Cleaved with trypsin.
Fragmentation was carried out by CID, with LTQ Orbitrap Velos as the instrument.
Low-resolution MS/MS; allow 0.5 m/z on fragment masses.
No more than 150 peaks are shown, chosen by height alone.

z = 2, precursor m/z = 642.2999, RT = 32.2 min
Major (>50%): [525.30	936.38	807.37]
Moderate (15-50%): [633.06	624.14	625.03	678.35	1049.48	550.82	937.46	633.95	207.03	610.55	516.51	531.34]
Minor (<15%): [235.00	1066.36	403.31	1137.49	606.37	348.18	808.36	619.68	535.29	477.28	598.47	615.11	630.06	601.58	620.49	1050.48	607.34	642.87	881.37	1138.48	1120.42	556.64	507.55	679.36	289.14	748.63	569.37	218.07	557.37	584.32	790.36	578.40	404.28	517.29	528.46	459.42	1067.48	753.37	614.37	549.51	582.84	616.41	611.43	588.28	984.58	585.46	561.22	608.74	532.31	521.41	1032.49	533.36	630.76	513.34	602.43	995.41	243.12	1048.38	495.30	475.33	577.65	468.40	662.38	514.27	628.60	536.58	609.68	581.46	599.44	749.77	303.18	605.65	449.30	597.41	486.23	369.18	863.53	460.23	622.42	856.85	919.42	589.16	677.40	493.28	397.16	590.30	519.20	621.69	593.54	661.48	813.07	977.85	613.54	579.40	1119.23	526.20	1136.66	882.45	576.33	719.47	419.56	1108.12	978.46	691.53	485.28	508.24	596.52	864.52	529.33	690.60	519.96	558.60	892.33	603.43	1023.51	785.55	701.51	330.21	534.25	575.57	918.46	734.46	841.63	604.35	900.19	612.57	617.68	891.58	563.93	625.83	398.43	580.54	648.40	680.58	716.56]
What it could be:
- SFIEEM[Oxidation]QNAAK	0.99
Chemical formula: C54H86N14O20S
Precursor mass error: -0.9 ppm
Matched intensity: 49%
Bond coverage: 9 of 10
Ions assigned:
mz,ion
525.30,y9++
936.38,y8
807.37,y7
633.06,p-H2O++
678.35,y6
1049.48,y9
937.46,y8 iso1
207.03,a2
531.34,y5
235.00,b2
1066.36,b9
403.31,y4
1137.49,b10
606.37,b5
348.18,b3
808.36,y7 iso1
477.28,b4
1050.48,y9 iso1
881.37,b7
1138.48,b10 iso1
1120.42,b10-NH3
679.36,y6 iso1
289.14,y3
790.36,y7-NH3
1067.48,b9 iso1
753.37,b6
588.28,b5-H2O
532.31,y5 iso1
1032.49,y9-NH3
995.41,b8
919.42,y8-NH3
882.45,b7 iso1
330.21,b3-H2O